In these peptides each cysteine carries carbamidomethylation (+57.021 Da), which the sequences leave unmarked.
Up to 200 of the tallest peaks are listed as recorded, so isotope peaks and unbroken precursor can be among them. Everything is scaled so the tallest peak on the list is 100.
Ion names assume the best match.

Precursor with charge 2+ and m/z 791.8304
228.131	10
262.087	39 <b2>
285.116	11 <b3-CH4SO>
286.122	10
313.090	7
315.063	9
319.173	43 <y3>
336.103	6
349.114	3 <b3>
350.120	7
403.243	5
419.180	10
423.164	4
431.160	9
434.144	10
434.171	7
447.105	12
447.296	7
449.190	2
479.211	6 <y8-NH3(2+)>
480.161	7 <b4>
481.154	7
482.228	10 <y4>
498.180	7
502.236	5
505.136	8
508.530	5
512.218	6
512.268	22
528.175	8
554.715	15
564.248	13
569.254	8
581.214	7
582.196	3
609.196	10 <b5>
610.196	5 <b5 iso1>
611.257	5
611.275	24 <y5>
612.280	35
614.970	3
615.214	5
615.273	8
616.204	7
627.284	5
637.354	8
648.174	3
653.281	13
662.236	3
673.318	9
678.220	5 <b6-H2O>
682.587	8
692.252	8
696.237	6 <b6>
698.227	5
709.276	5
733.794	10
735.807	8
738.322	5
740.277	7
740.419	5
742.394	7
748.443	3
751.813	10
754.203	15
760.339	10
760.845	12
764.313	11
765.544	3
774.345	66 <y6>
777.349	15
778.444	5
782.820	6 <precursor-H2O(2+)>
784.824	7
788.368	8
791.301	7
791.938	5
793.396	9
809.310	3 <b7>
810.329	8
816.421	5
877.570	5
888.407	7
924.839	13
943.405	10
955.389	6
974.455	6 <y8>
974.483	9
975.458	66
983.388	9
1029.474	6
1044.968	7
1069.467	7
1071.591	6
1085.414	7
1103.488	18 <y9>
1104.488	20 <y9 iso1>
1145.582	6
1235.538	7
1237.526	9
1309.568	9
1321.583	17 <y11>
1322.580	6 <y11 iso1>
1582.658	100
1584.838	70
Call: NM(ox)SMESLYEYGSR
Est. probability: 0.98
Mods: oxidation on M2 | Formula: C65H99N17O25S2 | Monoisotopic mass: 1581.6439 Da | Explained intensity: 26% | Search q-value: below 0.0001 | Protein: Chitooligosaccharide deacetylase (CCNA_02688, A0A0H3CB99) | Protein positions: 66-78 | Observed mass: 1581.646 Da

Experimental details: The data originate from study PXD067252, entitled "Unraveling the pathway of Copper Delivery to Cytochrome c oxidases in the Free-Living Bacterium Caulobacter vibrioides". The sample was sourced from Caulobacter vibrioides NA1000. Recorded for this sample: strain: NA1000; material: whole cells. Enzyme used for proteolysis: trypsin. The instrument was timsTOF Pro.